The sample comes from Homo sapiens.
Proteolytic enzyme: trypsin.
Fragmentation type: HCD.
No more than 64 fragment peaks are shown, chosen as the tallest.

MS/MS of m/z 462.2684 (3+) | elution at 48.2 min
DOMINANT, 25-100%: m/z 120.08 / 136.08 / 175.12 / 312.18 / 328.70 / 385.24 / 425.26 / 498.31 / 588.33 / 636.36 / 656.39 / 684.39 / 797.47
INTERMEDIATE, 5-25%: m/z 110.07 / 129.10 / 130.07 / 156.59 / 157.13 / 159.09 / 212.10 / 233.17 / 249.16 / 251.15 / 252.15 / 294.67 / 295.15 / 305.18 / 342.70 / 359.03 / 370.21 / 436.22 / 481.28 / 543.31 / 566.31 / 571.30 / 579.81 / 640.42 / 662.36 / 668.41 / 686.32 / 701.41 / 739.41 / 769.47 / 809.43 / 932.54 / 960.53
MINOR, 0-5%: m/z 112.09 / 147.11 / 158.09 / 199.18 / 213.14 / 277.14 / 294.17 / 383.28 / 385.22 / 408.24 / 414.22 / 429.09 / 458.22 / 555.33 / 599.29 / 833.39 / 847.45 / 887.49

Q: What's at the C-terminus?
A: Arginine, written R.

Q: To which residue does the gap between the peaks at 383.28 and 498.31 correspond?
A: That is a gap of 115.03, so it matches aspartate (D) (residue mass 115.03).

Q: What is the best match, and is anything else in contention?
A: ILRDWLYLHR
Assignment confidence: secure, 99%

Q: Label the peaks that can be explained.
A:
  175.12 y1
  312.18 y2
  156.59 y2 2+
  425.26 y3
  213.14 y3 2+
  588.33 y4
  294.67 y4 2+
  701.41 y5
  887.49 y6
  579.81 y8 2+
  636.36 y9 2+
  383.28 b3
  498.31 b4
  684.39 b5
  342.70 b5 2+
  797.47 b6
  960.53 b7
  158.09 y1-NH3
  294.17 y2-H2O
  295.15 y2-NH3
  408.24 y3-NH3
  571.30 y4-NH3
  481.28 b4-NH3
  199.18 a2
  656.39 a5
  769.47 a6
  932.54 a7
  251.15 internal LH
  385.22 internal LRD
  414.22 internal YLH
  458.22 internal RDW
  110.07 imm(H)
  112.09 imm(R-NH3)
  136.08 imm(Y)
  159.09 imm(W)

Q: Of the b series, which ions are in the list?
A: b3, b4, b5, b6 and b7.